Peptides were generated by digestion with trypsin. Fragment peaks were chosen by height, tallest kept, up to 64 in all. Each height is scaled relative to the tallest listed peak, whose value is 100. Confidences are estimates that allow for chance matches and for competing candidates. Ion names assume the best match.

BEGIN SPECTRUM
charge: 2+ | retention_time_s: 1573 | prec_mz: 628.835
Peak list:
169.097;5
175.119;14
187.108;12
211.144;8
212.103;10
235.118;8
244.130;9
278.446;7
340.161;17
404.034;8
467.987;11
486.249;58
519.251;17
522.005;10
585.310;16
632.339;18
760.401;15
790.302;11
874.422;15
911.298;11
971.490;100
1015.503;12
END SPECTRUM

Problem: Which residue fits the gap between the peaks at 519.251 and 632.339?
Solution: The step is 113.088; leucine or isoleucine (L/I) has residue mass 113.084 and matches it.

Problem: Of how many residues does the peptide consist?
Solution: It contains 12 residues.

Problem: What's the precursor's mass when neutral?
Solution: With 1.00728 as the proton mass, (m/z − 1.00728) × 2 = 1255.655 Da.

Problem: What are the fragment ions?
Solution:
y1 +R: 175.119
y5: 519.251
y6 +I: 632.339
y7 +Q: 760.401
y9 +PN: 971.490
y9 2+: 486.249
b2 +VS: 187.108
b2-H2O: 169.097
internal-PN: 212.103
internal-PNQ: 340.161

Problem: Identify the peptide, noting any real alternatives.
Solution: VSVPNQISAGER (confident)

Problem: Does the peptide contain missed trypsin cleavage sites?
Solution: The peptide contains none.

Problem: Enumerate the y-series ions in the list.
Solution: y1, y5, y6, y7 and y9.